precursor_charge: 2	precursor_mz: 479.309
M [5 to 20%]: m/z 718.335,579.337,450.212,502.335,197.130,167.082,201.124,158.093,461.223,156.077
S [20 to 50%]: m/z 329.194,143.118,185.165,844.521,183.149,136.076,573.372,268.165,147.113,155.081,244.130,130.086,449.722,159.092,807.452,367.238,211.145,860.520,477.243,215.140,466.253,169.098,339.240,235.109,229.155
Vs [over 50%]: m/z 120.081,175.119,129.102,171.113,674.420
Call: LGLTATLLR
Confidence in the match: secure
Modifications: none | Chemical formula: C43H80N12O12 | Calculated mass: 956.6019 Da | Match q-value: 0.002 | Order not fixed by the main ion series: T6-L8
Identified fragments:
ion	m/z
y1	175.119
y4	502.335
y5	573.372
y6	674.420
y8	844.521
b2	171.113
y1-17	158.093
a2	143.118

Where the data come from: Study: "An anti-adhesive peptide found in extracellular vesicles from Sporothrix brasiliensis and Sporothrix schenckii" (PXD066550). Source species: Sporothrix sp. EVs lyophilized, bead-lysed in 8 M urea, reduced (DTT), alkylated (iodoacetamide), trypsin-digested, stage-tip desalted; nanoLC C18 90-min gradient on Orbitrap Exploris 480, DDA with HCD. Peptides were generated by digestion with trypsin. Instrument = Orbitrap Exploris 480; fragmentation = HCD.